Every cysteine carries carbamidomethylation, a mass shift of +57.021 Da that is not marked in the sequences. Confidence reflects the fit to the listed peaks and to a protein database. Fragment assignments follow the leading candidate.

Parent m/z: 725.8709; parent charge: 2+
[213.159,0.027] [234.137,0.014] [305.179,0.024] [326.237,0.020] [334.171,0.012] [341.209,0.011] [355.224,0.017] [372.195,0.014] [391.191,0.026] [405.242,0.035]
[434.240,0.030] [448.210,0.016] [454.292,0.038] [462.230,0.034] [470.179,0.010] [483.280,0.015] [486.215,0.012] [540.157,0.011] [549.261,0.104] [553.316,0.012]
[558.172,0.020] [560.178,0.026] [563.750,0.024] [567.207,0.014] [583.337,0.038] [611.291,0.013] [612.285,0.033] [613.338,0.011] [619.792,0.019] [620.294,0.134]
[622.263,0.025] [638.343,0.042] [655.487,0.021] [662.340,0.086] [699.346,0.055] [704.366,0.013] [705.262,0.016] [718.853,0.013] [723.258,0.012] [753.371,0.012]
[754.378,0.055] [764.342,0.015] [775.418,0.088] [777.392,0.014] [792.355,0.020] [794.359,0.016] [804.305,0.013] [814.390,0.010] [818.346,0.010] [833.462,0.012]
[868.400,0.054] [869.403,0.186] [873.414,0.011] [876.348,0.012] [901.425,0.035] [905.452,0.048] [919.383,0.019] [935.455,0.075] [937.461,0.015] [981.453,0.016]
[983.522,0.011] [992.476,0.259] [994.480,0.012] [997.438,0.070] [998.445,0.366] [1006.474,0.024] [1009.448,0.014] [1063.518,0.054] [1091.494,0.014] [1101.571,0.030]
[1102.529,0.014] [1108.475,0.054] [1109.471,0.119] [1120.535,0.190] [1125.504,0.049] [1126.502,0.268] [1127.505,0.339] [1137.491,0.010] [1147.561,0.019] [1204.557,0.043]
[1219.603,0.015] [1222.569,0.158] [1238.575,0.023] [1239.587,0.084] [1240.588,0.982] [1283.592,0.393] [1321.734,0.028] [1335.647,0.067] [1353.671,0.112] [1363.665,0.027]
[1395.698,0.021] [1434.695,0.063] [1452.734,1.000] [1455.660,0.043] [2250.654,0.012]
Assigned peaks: 305.179 [y3], 638.343 [y6], 753.371 [y7], 868.400 [y8], 997.438 [y9], 1125.504 [y10], 1238.575 [y11], 619.792 [y11^2+], 213.159 [b2], 326.237 [b3], 454.292 [b4], 583.337 [b5], 1108.475 [y10-NH3]
Match: VILQEDDSFVASK (confidence 90%)
Monoisotopic mass: 1449.7351 Da
Share of listed intensity explained: 7%
Cleavages seen: 7 of 12
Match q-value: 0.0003
Protein: Triosephosphate isomerase (PDIGIT_LOCUS14128, A0A9W4XWJ0)
Organism: Periconia digitata

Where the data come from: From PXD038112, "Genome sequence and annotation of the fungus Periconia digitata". The sample was obtained from Periconia digitata. Cleavage enzyme: trypsin. Measured on timsTOF Pro.